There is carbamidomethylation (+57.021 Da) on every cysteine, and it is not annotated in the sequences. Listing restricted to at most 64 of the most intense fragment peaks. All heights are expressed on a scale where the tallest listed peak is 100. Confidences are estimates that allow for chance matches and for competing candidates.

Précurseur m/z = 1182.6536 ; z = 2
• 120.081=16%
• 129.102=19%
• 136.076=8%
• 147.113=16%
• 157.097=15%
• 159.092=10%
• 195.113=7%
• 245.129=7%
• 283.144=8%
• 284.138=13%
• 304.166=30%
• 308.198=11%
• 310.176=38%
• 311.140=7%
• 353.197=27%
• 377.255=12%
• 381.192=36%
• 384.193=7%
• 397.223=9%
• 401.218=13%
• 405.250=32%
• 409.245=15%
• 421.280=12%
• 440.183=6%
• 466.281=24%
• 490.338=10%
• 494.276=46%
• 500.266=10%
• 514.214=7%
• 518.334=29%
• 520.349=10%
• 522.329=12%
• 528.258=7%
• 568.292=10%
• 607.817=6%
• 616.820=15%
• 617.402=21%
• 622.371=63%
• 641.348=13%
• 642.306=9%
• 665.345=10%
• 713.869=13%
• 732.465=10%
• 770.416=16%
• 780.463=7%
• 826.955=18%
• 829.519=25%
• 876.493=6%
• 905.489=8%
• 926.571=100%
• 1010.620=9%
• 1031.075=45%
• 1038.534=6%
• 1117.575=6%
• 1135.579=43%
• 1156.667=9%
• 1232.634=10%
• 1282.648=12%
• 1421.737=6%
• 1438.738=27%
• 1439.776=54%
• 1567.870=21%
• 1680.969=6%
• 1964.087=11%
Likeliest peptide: (carb)-LFPPWIKPADTEPPPLLVYK
Certainty: 0.99
Calculated mass: 2363.2929 Da | Precursor error: -0.1 ppm | Cleavages seen: 14 of 19
Assignments:
• 120.081=16% (immonium F)
• 129.102=19% (a(1))
• 136.076=8% (immonium Y)
• 147.113=16% (y(1))
• 157.097=15% (b(1))
• 159.092=10% (immonium W)
• 195.113=7% (int(PP))
• 245.129=7% (int(FP))
• 283.144=8% (?)
• 284.138=13% (int(PW))
• 304.166=30% (b(2))
• 308.198=11% (int(PPL))
• 310.176=38% (y(2))
• 311.140=7% (?)
• 353.197=27% (?)
• 377.255=12% (?)
• 381.192=36% (int(PPW))
• 384.193=7% (?)
• 397.223=9% (int(PWI))
• 401.218=13% (b(3))
• 405.250=32% (int(PPPL))
• 409.245=15% (y(3))
• 421.280=12% (int(PPLL))
• 440.183=6% (?)
• 466.281=24% (?)
• 490.338=10% (?)
• 494.276=46% (int(PPWI))
• 500.266=10% (?)
• 514.214=7% (int(PADTE))
• 518.334=29% (int(PPPLL))
• 520.349=10% (int(PPLLV))
• 522.329=12% (y(4))
• 528.258=7% (int(FPPW))
• 568.292=10% (?)
• 607.817=6% (?)
• 616.820=15% (?)
• 617.402=21% (int(PPPLLV))
• 622.371=63% (int(PPWIK))
• 641.348=13% (?)
• 642.306=9% (?)
• 665.345=10% (?)
• 713.869=13% (?)
• 732.465=10% (y(6))
• 770.416=16% (?)
• 780.463=7% (?)
• 826.955=18% (?)
• 829.519=25% (y(7))
• 876.493=6% (?)
• 905.489=8% (?)
• 926.571=100% (y(8))
• 1010.620=9% (?)
• 1031.075=45% (y(18)++)
• 1038.534=6% (?)
• 1117.575=6% (?)
• 1135.579=43% (?)
• 1156.667=9% (y(10))
• 1232.634=10% (?)
• 1282.648=12% (?)
• 1421.737=6% (?)
• 1438.738=27% (b(12))
• 1439.776=54% (y(13))
• 1567.870=21% (y(14))
• 1680.969=6% (y(15))
• 1964.087=11% (y(17))

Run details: Species: Homo sapiens. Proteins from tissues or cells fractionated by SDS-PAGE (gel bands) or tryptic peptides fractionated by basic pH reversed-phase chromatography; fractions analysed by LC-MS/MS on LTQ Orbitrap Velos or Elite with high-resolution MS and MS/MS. Recorded for this sample: clinical group: histologically normal; time: adult; material: CD4+ T cells; extract: basic reversed-phase peptide fractionation; method: basic reversed-phase fractionation, LTQ Orbitrap Elite; fraction: 03. For digestion, trypsin was used. Fragmentation mode: HCD.